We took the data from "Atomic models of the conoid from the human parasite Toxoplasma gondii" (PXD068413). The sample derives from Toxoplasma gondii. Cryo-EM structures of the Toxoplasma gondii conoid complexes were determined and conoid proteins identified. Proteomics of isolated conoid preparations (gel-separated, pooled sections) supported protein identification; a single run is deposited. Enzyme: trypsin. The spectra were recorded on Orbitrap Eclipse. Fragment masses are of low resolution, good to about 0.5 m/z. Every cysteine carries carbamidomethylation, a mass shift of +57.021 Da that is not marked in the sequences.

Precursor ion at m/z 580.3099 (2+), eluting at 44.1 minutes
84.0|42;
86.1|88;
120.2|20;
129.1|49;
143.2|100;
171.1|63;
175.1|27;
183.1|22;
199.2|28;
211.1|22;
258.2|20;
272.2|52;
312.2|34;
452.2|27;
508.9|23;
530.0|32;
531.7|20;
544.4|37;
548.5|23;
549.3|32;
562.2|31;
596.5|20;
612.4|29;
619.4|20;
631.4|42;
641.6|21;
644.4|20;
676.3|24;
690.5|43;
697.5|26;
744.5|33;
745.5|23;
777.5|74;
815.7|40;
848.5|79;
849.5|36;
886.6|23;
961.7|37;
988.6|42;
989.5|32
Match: TPLASAAFEPR
Probability correct: 0.99
Mods: none
Backbone bonds with an ion: 9 of 10
Source protein: Uncharacterized protein (TGME49_267650, S8EYV4)
Location: 2225-2235
Organism: Toxoplasma gondii
Neutral mass: 1158.605 Da
Order taken from the database: F8-E9
Fragment ions: 86.1: imm(L/I), 120.2: imm(F), 171.1: a2, 175.1: y1, 199.2: b2, 272.2: y2, 312.2: b3, 530.0: y10^2, 548.5: y4, 612.4: b7, 619.4: y5, 690.5: y6, 777.5: y7, 848.5: y8, 849.5: y8 isotope, 961.7: y9